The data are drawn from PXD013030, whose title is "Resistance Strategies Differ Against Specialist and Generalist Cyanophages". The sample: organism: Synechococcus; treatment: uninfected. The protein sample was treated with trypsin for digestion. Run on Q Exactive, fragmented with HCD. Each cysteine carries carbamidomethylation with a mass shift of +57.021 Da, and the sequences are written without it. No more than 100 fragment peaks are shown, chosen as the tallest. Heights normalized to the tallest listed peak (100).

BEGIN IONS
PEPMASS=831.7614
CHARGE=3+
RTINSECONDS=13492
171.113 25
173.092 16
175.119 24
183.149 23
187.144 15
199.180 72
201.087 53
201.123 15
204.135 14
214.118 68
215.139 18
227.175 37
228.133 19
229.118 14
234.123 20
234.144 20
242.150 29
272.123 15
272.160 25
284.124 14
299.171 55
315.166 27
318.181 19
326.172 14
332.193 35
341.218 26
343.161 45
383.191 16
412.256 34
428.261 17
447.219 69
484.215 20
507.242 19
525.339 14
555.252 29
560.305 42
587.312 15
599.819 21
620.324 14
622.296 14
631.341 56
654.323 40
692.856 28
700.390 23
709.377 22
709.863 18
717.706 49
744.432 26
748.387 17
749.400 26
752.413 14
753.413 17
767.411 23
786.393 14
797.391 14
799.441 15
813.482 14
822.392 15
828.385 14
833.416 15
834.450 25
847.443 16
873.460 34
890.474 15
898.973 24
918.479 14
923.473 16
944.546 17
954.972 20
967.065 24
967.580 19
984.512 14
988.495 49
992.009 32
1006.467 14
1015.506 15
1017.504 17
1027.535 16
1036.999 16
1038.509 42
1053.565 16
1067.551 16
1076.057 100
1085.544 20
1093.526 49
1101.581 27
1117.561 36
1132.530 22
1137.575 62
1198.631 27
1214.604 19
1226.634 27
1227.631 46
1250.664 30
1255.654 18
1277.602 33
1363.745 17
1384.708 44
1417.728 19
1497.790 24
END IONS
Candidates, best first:
* AAAEPAWEAVIGLETHVQLGTDSK	firm
Chemical formula: C110H173N29O37
Intensity explained: 30%
Bond coverage: 15 of 23
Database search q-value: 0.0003
Observed mass: 2492.262 Da
Order not shown by the fragments: A9-V10, G12-L13, E14-T15, G20-D22, S23-K24
Peak identities: 1076.06 (y(20)++), 214.12 (b(3)), 299.17 (internal QLG), 343.16 (b(4)), 1384.71 (y(13)), 654.32 (internal PAWEAV), 992.01 (y(18)++), 555.25 (internal PAWEA), 692.86 (y(13)++), 315.17 (a(4)), 341.22 (internal VQL), 749.40 (y(14)++), 834.45 (y(16)++), 272.16 (internal LGT), 898.97 (y(17)++), 1497.79 (y(14)), 234.14 (y(2)), 1214.60 (y(11)), 507.24 (y(5)), 748.39 (y(7)), 847.44 (y(8)), 1067.55 (y(10)-H2O), 1027.54 (y(19)++), 272.12 (internal AAE), 984.51 (y(9)), 620.32 (y(6))